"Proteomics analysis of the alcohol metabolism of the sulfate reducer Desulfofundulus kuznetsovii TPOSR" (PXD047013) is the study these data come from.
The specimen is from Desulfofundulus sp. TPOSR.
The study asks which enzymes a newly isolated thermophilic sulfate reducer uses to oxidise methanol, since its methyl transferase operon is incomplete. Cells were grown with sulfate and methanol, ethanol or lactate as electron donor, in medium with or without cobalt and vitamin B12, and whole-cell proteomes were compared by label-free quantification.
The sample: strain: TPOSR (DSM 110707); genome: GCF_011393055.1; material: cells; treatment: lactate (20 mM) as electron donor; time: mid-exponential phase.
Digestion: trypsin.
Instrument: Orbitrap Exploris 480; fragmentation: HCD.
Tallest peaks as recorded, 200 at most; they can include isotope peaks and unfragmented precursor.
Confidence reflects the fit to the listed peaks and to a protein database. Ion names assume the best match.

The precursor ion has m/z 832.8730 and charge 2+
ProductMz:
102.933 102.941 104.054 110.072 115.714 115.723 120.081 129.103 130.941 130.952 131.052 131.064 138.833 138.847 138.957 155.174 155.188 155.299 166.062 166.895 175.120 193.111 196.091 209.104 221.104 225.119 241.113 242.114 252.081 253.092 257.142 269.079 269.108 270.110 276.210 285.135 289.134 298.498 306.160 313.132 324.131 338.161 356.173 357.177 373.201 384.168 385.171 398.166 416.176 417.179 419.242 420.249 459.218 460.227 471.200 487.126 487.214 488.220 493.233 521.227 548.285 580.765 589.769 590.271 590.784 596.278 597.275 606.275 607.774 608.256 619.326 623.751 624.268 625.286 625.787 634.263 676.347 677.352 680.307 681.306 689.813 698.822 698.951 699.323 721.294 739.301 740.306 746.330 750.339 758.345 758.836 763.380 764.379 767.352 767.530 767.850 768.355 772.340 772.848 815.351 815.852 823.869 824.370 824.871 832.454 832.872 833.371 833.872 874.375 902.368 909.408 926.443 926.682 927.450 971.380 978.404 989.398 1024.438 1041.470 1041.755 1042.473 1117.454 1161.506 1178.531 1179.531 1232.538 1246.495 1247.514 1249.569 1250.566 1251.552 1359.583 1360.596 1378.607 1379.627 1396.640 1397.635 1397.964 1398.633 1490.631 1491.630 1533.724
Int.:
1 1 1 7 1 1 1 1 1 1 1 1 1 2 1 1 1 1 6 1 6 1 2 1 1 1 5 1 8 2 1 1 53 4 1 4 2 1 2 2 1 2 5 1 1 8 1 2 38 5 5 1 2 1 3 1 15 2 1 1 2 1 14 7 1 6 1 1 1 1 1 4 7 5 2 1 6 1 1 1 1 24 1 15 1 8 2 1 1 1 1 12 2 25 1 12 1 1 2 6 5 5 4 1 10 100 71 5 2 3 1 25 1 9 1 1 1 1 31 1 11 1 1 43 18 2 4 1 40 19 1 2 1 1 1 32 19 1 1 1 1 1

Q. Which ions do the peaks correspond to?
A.
- 104.054: imm M
- 110.072: imm H
- 120.081: imm F
- 175.120: y1+
- 209.104: internal AH
- 241.113: a2+
- 242.114: a2+ iso1
- 253.092: internal HD
- 257.142: internal HF-CO
- 269.108: b2+
- 270.110: b2+ iso1
- 285.135: internal HF
- 289.134: y2-NH3+
- 306.160: y2+
- 324.131: internal AHD
- 356.173: internal HFA
- 357.177: internal HFA iso1
- 398.166: b3-H2O+
- 416.176: b3+
- 417.179: b3+ iso1
- 419.242: y3+
- 420.249: y3+ iso1
- 459.218: a4+
- 471.200: internal FAHD
- 487.214: b4+
- 488.220: b4+ iso1
- 493.233: internal HFAH
- 548.285: y4+
- 580.765: y10-H2O++
- 589.769: y10++
- 590.271: y10++ iso1
- 596.278: a5+
- 619.326: y5+
- 623.751: b11++
- 624.268: b5+
- 625.286: y11++
- 625.787: y11++ iso1
- 676.347: y6+
- 677.352: y6+ iso1
- 689.813: y12-H2O++
- 698.822: y12++
- 699.323: y12++ iso1
- 721.294: b6-H2O+
- 739.301: b6+
- 740.306: b6+ iso1
- 758.345: y13-H2O++
- 758.836: y13-NH3++
- 763.380: y7+
- 764.379: y7+ iso1
- 767.352: y13++
- 767.850: y13++ iso1
- 768.355: y13++ iso2
- 823.869: p-H2O++
- 824.370: p-H2O++ iso1
- 824.871: p-H2O++ iso2
- 832.872: p++
- 833.371: p++ iso1
- 833.872: p++ iso2
- 874.375: a7+
- 902.368: b7+
- 909.408: y8-NH3+
- 926.443: y8+
- 927.450: y8+ iso1
- 971.380: b8-H2O+
- 989.398: b8+
- 1024.438: y9-NH3+
- 1041.470: y9+
- 1042.473: y9+ iso1
- 1117.454: b10+
- 1161.506: y10-NH3+
- 1178.531: y10+
- 1179.531: y10+ iso1
- 1232.538: y11-NH3+
- 1246.495: b11+
- 1249.569: y11+
- 1250.566: y11+ iso1
- 1359.583: b12+
- 1360.596: b12+ iso1
- 1396.640: y12+
- 1397.635: y12+ iso1
- 1398.633: y12+ iso2
- 1490.631: b13+
- 1491.630: b13+ iso1

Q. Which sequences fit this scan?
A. MHFAHDYSGAEIMR
Est. probability: 0.99

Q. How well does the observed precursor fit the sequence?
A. Expected m/z 832.8690; deviation +4.8 ppm.

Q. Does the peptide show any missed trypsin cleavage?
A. There are none.